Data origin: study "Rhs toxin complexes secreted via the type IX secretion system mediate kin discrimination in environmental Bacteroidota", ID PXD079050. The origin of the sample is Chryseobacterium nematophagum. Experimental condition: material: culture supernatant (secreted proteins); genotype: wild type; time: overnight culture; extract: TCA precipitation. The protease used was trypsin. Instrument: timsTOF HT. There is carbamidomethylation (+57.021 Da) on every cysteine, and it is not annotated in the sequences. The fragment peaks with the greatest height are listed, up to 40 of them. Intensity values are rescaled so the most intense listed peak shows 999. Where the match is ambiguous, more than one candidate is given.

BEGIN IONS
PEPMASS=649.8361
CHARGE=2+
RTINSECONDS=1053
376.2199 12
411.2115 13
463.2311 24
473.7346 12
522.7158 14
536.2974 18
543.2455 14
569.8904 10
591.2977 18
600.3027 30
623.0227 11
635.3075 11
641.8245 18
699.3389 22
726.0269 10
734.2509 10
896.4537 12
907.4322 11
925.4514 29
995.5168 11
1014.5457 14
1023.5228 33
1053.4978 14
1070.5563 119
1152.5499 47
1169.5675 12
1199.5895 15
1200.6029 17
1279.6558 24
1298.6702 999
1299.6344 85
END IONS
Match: VEGQERPQVEK (almost certain)
PTMs: none | Chemical formula: C54H91N17O20 | Calculated monoisotopic mass: 1297.6626 Da | Precursor error: -3.8 ppm | Explained intensity: 79% | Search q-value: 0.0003 | Protein match: Polyribonucleotide nucleotidyltransferase (pnp, A0A3M7TIS5) | Protein positions: 714-724 | Measured neutral mass: 1297.658 Da
Fragment annotation:
1298.6702 → precursor+
1070.5563 → y9+
1152.5499 → b10+
1023.5228 → b9+
600.3027 → y10++
699.3389 → b6+
591.2977 → y10-H2O++
1200.6029 → y10+ M+1
1199.5895 → y10+
543.2455 → b5+
907.4322 → b8-NH3+
995.5168 → y8-H2O+